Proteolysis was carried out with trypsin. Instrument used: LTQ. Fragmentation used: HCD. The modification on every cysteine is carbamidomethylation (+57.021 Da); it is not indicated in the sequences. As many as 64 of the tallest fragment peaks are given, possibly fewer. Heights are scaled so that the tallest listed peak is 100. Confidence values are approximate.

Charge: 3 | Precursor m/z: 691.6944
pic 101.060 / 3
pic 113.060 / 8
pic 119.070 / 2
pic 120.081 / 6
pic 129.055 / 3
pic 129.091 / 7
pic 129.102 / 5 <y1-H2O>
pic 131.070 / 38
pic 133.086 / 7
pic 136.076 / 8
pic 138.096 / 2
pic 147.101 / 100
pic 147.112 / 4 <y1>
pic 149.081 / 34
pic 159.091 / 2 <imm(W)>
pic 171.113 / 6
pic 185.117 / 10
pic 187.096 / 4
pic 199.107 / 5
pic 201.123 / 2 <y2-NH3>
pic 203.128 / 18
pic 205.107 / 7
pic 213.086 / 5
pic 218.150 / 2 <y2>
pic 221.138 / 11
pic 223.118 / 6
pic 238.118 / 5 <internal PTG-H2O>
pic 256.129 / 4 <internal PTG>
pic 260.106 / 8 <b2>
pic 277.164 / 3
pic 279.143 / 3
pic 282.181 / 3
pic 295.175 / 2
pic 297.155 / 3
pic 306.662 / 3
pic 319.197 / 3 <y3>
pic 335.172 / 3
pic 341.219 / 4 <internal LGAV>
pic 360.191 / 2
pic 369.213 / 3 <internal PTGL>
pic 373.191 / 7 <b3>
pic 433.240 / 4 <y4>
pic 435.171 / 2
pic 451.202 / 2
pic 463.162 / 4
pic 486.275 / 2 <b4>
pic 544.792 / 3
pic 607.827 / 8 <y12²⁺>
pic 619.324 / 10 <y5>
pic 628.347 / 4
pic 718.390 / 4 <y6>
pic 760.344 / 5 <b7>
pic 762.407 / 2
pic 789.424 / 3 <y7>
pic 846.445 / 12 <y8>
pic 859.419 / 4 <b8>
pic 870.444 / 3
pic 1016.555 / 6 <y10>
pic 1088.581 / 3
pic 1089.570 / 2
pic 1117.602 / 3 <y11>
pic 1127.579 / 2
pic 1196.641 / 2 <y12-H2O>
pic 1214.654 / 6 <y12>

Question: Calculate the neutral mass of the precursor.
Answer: Neutral mass: 2072.061 Da; formula: (m/z − 1.00728) × 3.

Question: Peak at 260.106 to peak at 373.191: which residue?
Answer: The distance between the peaks is 113.085, which fits the residue mass of leucine or isoleucine (L/I), 113.084.

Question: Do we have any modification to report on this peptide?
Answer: No modification to report.

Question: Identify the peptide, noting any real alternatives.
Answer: VCLLGCGVPTGLGAVWNTAK (prob. 99%)

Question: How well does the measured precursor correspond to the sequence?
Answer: The error is +3.2 ppm, given a calculated m/z of 691.6922.